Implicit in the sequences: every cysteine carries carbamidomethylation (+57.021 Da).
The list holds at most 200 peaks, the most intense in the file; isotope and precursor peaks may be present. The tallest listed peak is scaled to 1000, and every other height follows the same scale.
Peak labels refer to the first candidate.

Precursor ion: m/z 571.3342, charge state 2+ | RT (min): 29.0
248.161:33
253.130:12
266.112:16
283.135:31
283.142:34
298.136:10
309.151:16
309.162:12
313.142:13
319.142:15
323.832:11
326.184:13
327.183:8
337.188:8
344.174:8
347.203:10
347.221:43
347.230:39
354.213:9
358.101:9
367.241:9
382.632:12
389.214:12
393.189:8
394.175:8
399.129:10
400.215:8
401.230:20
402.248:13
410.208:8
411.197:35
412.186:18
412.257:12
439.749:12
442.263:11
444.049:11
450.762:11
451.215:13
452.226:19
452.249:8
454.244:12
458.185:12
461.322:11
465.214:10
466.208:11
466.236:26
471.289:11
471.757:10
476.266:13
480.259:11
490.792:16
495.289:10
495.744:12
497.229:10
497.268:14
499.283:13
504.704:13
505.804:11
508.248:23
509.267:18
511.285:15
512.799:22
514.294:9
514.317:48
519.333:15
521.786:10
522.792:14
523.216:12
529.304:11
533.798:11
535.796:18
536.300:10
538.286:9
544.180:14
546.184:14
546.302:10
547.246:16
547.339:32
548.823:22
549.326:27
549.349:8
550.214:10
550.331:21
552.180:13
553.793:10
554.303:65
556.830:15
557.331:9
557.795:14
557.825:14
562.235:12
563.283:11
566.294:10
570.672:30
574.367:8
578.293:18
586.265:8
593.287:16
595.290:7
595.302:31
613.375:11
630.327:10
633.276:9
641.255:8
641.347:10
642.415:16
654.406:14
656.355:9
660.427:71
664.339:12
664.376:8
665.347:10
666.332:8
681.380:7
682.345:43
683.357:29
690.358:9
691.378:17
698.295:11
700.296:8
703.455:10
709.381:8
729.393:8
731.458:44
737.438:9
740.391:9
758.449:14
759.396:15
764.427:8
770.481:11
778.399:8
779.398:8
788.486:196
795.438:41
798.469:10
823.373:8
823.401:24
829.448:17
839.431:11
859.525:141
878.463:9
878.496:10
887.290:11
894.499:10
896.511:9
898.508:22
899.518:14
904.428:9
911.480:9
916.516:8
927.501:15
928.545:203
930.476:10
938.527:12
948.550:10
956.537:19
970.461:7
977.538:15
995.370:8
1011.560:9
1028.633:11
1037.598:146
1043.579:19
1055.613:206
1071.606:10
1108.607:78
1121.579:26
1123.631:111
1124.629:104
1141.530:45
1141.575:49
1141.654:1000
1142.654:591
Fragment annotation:
- 1141.654: prec
- 1142.654: prec isotope
- 928.545: y10
- 788.486: y8
- 859.525: y9
- 660.427: y6
- 514.317: y11(2+)
- 731.458: y7
- 682.345: b8
- 795.438: b9
- 347.230: y3
- 411.197: b5
- 283.142: b3
- 248.161: y2
- 547.339: y5
- 578.293: b7-NH3
- 266.112: b3-NH3
- 642.415: y6-H2O
- 977.538: b11-H2O
- 664.339: b8-H2O
- 770.481: y8-H2O
- 505.804: y11-NH3(2+)
- 894.499: b10
- 465.214: b6-NH3
- 665.347: b8-H2O isotope
- 393.189: b5-H2O
- 778.399: b9-NH3
- 394.175: b5-NH3
- 779.398: b9-NH3 isotope
Rank 1: NVS(-h2o)AGAISIVTK [probable, 90%]
Mods: dehydration on S3
Molecular formula: C50H88N14O16
Precursor mass error: +3.1 ppm
Share of listed intensity explained: 51%
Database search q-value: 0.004
Source protein: TonB-dependent receptor (CCNA_01042, A0A0H3C705)
Location: 149-160
Observed mass: 1140.654 Da
Stretches of unproven order: T11-K12

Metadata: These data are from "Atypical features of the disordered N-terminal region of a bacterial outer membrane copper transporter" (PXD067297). Sample organism: Caulobacter vibrioides NA1000. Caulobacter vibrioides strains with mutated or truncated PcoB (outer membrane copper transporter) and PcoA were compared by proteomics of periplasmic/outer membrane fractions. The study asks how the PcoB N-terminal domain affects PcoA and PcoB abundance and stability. Peptides were produced with trypsin as the protease. For these measurements the instrument was timsTOF Pro.